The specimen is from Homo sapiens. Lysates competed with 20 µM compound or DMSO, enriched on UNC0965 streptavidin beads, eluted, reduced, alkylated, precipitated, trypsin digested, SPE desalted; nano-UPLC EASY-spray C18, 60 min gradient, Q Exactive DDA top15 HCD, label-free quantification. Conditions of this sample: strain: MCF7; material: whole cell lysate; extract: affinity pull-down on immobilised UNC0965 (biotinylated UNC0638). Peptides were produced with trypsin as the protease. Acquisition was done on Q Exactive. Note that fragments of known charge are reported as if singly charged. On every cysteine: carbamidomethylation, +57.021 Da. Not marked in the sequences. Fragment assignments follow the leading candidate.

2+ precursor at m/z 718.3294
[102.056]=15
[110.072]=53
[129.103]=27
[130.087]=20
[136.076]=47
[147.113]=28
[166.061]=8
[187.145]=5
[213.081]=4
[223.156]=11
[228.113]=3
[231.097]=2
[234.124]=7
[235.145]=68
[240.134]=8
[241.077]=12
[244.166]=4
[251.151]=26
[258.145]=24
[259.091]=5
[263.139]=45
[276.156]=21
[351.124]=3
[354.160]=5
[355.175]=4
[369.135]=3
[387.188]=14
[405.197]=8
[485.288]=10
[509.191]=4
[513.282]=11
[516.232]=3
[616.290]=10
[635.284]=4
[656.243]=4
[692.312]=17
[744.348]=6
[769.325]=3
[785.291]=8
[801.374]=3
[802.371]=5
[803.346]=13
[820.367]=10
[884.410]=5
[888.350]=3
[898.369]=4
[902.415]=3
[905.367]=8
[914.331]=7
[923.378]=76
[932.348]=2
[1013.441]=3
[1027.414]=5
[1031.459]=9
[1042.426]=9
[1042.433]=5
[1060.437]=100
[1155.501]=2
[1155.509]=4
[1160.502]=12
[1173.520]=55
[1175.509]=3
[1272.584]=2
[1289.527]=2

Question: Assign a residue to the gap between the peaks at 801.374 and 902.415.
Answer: The difference is 101.041, which corresponds to threonine (T), residue mass 101.048.

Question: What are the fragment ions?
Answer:
y1	147.113
y1-H2O	129.103
y2-H2O	258.145
y2	276.156
y1-NH3	130.087
a1	102.056
b3	387.188
b9	1160.502
b8	1031.459
y3	405.197
b2	259.091
b7-H2O	884.410
y5	635.284
b8(2+)	516.232
b7	902.415
b6	801.374
b8-H2O	1013.441
b10	1289.527
a2	231.097

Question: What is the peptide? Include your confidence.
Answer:
1. EEKREETEEEK (near certain)

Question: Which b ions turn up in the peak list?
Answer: b2, b3, b6, b7, b8, b9 and b10.

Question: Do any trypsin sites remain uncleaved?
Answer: 2 (after K3 and R4).

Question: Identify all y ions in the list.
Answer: y1, y2, y3 and y5.

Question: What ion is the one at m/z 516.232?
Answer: Peak at m/z 516.232, assigned b8(2+): the first 8 residues (EEKREETE), charge 2+.